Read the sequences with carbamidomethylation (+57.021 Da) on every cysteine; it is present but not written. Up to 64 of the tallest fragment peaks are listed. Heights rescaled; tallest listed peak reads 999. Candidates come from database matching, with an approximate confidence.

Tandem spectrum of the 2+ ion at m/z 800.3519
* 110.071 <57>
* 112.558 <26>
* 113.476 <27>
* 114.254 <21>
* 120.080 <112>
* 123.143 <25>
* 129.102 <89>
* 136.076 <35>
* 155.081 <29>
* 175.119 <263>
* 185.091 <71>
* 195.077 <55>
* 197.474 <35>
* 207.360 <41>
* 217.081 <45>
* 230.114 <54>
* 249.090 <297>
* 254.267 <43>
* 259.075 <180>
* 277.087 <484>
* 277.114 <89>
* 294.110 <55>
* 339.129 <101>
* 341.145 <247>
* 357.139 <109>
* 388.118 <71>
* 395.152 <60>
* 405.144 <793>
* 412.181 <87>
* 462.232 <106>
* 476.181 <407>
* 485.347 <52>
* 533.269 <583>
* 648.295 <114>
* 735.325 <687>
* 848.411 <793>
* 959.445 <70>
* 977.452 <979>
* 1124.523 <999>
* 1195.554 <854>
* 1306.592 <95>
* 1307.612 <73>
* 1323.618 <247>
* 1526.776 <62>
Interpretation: M[Oxidation]EQAFELSDASAER
Match confidence: secure, 99%
Next best: none
Mods: oxidation on M1
Chemical formula: C65H102N18O27S
Calculated monoisotopic mass: 1598.6883 Da
Error: +0.6 ppm
Intensity explained: 88%
Cleavages seen: 10 of 13
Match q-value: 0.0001
Species: Helicobacter pylori
Residues the ladder does not order: M1-E2, S11-E13
Ion assignments: immonium F at 120.08, y1 at 175.12, int. ASA at 230.11, a2 at 249.09, b2-H2O at 259.08, b2 at 277.09, b3-CH4SO at 341.15, b3-NH3 at 388.12, b3 at 405.14, b4-CH4SO at 412.18, y4 at 462.23, b4 at 476.18, y5 at 533.27, y6 at 648.30, y7 at 735.33, y8 at 848.41, y9-H2O at 959.45, y9 at 977.45, y10 at 1124.52, y11 at 1195.55, y12-NH3 at 1306.59, y12 at 1323.62

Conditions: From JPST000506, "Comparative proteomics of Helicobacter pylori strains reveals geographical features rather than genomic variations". The digesting enzyme was trypsin.